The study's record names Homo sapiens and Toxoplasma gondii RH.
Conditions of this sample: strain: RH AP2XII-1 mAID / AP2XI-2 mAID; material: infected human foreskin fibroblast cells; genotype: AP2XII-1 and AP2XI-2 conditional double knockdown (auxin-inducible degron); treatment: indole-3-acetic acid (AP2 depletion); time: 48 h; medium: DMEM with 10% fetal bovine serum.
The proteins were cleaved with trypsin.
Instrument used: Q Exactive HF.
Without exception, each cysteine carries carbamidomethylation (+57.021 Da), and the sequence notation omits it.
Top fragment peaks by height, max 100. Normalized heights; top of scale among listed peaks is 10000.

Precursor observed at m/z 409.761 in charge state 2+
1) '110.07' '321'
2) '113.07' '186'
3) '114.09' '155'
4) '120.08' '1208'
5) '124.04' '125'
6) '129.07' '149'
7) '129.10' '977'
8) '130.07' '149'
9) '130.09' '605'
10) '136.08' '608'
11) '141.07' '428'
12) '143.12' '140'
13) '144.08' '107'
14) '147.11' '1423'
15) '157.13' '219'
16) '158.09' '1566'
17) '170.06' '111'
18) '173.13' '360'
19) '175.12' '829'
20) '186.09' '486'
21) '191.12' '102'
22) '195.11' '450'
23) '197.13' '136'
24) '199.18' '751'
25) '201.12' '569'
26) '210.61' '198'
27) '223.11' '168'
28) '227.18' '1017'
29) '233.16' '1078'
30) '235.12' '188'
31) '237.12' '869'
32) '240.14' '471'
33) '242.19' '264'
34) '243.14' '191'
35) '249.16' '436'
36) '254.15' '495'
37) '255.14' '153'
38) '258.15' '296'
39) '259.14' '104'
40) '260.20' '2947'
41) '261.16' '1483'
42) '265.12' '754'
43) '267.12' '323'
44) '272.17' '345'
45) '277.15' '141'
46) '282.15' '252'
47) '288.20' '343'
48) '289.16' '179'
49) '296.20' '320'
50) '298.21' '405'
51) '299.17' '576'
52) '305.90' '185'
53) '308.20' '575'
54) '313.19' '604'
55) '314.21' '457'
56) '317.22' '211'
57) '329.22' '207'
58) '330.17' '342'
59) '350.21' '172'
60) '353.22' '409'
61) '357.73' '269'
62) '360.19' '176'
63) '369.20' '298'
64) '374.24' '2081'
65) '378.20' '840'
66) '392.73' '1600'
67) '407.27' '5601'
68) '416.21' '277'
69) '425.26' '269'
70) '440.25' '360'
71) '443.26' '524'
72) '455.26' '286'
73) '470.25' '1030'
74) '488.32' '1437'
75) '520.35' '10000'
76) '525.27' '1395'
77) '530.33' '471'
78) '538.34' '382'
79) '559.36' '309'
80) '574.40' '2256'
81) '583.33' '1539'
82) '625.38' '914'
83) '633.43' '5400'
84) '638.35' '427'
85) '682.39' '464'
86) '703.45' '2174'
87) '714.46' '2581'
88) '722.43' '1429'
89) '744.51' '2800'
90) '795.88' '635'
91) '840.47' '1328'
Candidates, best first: {"NALLFLK": "highly likely"}
Modified residues: none; Molecular formula: C40H67N9O9; Theoretical neutral mass: 817.5062 Da; Share of listed intensity explained: 43%; Bonds covered: 5 of 6; Measured neutral mass: 817.507 Da; Residues the ladder does not order: N1-A2
Assignments: 120.08 imm(F); 129.10 y1-H2O; 130.09 y1-NH3; 147.11 y1; 158.09 a2; 186.09 b2; 242.19 y2-H2O; 260.20 y2; 282.15 b3-NH3; 298.21 int. ALL; 299.17 b3; 317.22 y5 2+; 374.24 int. LLF; 407.27 y3; 520.35 y4; 633.43 y5